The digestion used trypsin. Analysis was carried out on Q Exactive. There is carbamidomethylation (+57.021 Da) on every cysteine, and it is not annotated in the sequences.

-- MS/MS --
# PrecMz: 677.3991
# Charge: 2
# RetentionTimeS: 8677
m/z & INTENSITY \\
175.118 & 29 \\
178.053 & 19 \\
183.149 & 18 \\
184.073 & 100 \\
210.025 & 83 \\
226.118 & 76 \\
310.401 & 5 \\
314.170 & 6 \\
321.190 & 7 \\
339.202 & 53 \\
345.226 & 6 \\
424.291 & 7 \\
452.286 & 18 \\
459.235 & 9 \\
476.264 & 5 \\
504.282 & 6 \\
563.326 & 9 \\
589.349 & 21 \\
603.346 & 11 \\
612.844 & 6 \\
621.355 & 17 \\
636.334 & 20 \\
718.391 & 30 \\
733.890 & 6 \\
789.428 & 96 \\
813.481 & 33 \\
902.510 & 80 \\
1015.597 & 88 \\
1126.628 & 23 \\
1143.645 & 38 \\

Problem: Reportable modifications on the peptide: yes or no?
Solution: No, nothing to report.

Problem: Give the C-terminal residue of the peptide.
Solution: R, that is, arginine.

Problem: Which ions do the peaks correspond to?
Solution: 175.118 y1 +R | 345.226 y3 +GL | 476.264 y4 +M | 589.349 y5 +I | 718.391 y6 +E | 789.428 y7 +A | 902.510 y8 +I | 1015.597 y9 +L | 1143.645 y10 +Q | 339.202 b3 +IPQ | 452.286 b4 +L | 459.235 y4-17 | 1126.628 y10-17 | 563.326 y10-18(2+) | 321.190 b3-18 | 183.149 a2 | 424.291 a4 | 226.118 int(PQ) | 314.170 int(IAE)

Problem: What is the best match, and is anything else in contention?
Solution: IPQLIAEIMGLR
How sure: very strong

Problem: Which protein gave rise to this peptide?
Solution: Leucine-rich repeat-containing protein DDB_G0290503 isoform X1 (LOC106569441, A0ABM3CUI0), residues 965 to 976.